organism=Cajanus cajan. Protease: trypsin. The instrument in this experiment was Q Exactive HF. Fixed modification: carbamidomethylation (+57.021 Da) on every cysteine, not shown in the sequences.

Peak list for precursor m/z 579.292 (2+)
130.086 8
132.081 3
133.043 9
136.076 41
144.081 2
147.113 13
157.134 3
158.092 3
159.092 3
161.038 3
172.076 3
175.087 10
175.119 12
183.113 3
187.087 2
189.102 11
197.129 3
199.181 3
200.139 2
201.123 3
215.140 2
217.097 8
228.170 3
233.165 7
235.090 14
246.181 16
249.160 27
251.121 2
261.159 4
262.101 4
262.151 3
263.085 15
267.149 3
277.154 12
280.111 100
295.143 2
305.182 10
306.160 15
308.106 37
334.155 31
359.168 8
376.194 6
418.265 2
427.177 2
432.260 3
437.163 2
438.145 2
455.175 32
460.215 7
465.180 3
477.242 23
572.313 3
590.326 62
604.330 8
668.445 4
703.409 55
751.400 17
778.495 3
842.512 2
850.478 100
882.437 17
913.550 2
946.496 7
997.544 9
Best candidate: CFFILTNSR
Estimated confidence: confident, 99%
Matched intensity: 59% | Bond coverage: 8 of 8 | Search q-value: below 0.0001 | Observed mass: 1156.569 Da | Order not shown by the fragments: none
Ion assignments:
130.086 8 none
132.081 3 none
133.043 9 a1
136.076 41 none
144.081 2 none
147.113 13 none
157.134 3 none
158.092 3 y1-NH3
159.092 3 none
161.038 3 none
172.076 3 none
175.087 10 none
175.119 12 y1
183.113 3 none
187.087 2 none
189.102 11 none
197.129 3 int LT-H2O
199.181 3 none
200.139 2 none
201.123 3 none
215.140 2 int LT
217.097 8 none
228.170 3 none
233.165 7 int FI-CO
235.090 14 none
246.181 16 none
249.160 27 none
251.121 2 none
261.159 4 int FI
262.101 4 none
262.151 3 y2
263.085 15 none
267.149 3 int FF-CO
277.154 12 none
280.111 100 a2
295.143 2 int FF
305.182 10 none
306.160 15 none
308.106 37 b2
334.155 31 none
359.168 8 y3-NH3
376.194 6 y3
418.265 2 none
427.177 2 a3
432.260 3 none
437.163 2 b3-H2O
438.145 2 none
455.175 32 b3
460.215 7 y4-NH3
465.180 3 none
477.242 23 y4
572.313 3 y5-H2O
590.326 62 y5
604.330 8 none
668.445 4 none
703.409 55 y6
751.400 17 none
778.495 3 none
842.512 2 none
850.478 100 y7
882.437 17 none
913.550 2 none
946.496 7 none
997.544 9 y8